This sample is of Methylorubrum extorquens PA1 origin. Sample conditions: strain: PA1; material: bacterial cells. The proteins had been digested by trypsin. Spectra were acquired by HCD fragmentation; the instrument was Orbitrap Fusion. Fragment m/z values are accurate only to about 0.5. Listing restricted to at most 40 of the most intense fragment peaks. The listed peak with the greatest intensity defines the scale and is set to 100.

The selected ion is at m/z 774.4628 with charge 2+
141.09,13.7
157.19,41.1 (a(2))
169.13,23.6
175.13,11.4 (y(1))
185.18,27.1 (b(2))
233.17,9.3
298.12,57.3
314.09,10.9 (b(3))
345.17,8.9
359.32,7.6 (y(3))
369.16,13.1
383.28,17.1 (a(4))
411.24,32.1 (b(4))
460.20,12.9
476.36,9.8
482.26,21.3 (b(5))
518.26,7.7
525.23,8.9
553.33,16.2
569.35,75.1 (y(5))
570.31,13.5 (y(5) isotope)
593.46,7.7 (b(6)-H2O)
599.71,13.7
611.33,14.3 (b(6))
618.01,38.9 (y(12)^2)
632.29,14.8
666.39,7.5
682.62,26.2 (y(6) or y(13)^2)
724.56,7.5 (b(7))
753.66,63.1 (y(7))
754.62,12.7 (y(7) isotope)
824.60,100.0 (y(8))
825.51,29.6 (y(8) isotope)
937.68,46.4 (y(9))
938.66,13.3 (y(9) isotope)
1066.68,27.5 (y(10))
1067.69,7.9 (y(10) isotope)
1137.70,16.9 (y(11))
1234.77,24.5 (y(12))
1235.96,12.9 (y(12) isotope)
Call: ALEPAEIAALPILAR (99%)
Molecular formula: C71H122N18O20 | Calculated monoisotopic mass: 1546.9083 Da | Precursor error: +1.8 ppm | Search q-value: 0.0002 | From protein: Homoserine kinase (thrB, B7KPS0) | Species: Methylorubrum extorquens